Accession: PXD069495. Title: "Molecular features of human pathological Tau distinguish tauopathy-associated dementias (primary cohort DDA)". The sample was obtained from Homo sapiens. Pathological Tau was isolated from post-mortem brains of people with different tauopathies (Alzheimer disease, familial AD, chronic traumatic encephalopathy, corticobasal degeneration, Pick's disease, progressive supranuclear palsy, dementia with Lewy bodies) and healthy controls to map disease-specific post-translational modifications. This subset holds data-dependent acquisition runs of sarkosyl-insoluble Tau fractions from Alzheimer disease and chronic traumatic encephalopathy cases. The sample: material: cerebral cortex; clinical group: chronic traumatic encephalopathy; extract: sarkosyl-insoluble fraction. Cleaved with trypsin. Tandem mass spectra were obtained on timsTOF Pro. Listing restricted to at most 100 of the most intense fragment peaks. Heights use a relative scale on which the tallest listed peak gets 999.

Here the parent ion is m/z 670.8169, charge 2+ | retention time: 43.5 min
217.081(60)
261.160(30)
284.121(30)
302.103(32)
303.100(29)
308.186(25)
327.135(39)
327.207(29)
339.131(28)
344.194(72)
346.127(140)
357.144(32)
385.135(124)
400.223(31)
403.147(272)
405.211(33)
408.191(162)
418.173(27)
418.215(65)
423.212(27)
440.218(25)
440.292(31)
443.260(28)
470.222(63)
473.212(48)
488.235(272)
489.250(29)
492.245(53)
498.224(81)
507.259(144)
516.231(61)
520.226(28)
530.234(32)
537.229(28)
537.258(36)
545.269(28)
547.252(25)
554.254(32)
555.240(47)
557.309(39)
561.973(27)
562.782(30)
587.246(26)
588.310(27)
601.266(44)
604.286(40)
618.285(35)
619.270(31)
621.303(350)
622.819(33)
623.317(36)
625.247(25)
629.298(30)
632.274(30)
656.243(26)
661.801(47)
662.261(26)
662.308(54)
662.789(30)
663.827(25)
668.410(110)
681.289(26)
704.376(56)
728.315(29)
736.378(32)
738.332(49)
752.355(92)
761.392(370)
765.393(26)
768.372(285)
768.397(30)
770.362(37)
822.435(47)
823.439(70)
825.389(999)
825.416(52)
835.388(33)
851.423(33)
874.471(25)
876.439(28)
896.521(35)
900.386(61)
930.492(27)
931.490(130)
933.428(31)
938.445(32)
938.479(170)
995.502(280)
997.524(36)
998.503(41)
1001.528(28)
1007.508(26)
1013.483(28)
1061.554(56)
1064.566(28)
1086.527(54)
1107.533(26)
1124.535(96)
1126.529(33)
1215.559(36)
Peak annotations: 825.39: y8 | 761.39: y8-CH4SO | 621.30: y6 | 768.37: y7 | 995.50: y10 | 403.15: b4 | 488.24: a5 | 938.48: y9 | 408.19: y4 | 507.26: y5 | 346.13: b3 | 385.14: b4-H2O | 1124.54: y11 | 498.22: b5-H2O | 344.19: y4-CH4SO | 516.23: b5 | 217.08: b2 | 704.38: y7-CH4SO | 662.31: precursor-NH3++ | 555.24: b6-H2O | 661.80: precursor-H2O++ | 604.29: y6-NH3 | 557.31: y6-CH4SO | 554.25: y11-NH3++ | 933.43: b9 | 562.78: y11++ | 261.16: y3 | 443.26: y5-CH4SO | 418.17: int NVM(ox)G
Possible sequences:
#1 TDEGLGFNVM(ox)GGK (0.99)
Formula: C56H89N15O21S; Calculated monoisotopic mass: 1339.6078 Da; Mass error: +8.5 ppm; Explained intensity: 62%; Cleavages seen: 9 of 12; Source protein: Protein lin-7 homolog A (LIN7A, O14910); Protein's organism: Homo sapiens; Measured neutral mass: 1339.619 Da; Order taken from the database: T1-D2, G11-K13